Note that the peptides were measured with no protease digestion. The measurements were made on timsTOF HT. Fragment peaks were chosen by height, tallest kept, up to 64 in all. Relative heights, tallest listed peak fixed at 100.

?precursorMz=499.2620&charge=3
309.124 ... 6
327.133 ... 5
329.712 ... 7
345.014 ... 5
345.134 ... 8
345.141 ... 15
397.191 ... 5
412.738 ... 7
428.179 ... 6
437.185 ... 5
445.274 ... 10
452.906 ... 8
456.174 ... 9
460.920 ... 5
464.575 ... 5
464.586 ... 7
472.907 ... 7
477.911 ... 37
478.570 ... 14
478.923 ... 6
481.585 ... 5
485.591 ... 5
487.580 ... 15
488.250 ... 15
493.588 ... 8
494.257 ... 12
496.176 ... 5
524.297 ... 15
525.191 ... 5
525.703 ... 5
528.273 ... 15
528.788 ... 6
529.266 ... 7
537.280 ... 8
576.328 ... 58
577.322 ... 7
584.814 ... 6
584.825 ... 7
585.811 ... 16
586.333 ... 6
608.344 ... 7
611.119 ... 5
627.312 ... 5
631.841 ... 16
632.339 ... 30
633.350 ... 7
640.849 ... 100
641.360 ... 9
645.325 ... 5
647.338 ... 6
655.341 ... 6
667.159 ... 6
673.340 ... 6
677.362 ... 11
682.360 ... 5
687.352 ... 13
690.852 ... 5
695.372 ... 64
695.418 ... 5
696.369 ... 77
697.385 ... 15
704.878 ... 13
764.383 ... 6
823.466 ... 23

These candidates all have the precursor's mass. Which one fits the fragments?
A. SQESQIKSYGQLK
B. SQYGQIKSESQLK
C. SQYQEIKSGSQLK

Choice A, SQESQIKSYGQLK.

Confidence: secure
Fragment ions: b3-H2O 327.133; b3 345.141; y4 445.274; p-NH3+++ 493.588; y9-NH3++ 524.297; y10++ 576.328; y5 608.344; y11-H2O++ 631.841; y11-NH3++ 632.339; y11++ 640.849; y6-H2O 677.362; y6 695.372; y12-NH3++ 696.369; y12++ 704.878; y7 823.466